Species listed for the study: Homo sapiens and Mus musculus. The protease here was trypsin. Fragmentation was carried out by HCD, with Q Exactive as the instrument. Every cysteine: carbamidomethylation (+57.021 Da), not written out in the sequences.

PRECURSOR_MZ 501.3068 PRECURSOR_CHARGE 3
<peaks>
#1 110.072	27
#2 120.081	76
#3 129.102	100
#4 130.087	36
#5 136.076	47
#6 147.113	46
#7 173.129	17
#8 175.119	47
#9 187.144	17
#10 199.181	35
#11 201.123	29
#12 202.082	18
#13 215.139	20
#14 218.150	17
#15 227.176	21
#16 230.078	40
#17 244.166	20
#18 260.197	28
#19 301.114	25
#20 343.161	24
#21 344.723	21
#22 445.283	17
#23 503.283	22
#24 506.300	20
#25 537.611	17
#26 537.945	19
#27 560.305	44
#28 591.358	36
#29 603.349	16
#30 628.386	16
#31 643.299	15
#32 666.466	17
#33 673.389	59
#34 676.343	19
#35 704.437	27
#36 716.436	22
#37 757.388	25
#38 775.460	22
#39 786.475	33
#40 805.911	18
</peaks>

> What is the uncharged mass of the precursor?
Computed: 1500.899 Da. Method: (m/z − 1.00728) × 3.

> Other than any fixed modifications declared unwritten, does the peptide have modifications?
No, nothing to report.

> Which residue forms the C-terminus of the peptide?
That is lysine (K).

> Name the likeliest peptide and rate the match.
LTKYPLLLDNIAK
How sure: 0.99

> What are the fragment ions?
147.11: y1
218.15: y2
560.31: y5
673.39: y6
786.48: y7
215.14: b2
506.30: b4
603.35: b5
716.44: b6
129.10: y1-H2O
130.09: y1-NH3
201.12: y2-NH3
187.14: a2
343.16: int. LDN
136.08: Y immonium

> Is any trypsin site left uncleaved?
1 missed, following K3.

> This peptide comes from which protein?
Rho guanine nucleotide exchange factor 12 (ARHGEF12, Q9NZN5, Homo sapiens), residues 937 to 949 (other genes whose proteins hold it: 1).

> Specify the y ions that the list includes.
y1, y2, y5, y6 and y7.